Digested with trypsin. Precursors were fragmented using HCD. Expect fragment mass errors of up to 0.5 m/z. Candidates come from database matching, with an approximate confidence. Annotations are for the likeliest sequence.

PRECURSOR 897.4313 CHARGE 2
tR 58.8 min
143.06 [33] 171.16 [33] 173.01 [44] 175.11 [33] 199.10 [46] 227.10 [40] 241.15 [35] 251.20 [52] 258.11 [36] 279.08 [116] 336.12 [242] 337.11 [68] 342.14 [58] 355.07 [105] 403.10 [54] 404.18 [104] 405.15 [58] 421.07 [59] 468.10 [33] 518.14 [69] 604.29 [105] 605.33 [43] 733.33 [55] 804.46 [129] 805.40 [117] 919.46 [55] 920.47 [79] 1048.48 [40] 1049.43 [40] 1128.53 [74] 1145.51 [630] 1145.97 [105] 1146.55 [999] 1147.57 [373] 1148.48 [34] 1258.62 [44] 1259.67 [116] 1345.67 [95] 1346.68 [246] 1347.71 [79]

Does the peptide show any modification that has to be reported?
None.

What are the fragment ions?
- y1, 175.11
- y4, 404.18
- y6, 604.29
- y7, 733.33
- y8, 804.46
- y9, 919.46
- y10, 1048.48
- y11, 1145.51
- y12, 1258.62
- y13, 1345.67
- b2, 279.08
- b3, 336.12
- y11-NH3, 1128.53
- b5-H2O, 518.14
- a2, 251.20
- a4, 421.07
- y6 13C, 605.33

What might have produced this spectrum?
YDGLSLPEDAETVTAGR (confidence 99%)

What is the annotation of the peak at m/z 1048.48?
What appears at m/z 1048.48 is y10, namely the last 10 residues (EDAETVTAGR), charge 1+.

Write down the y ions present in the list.
y1, y4, y6, y7, y8, y9, y10, y11, y12 and y13.

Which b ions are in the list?
b2 and b3.

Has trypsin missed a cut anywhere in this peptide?
No.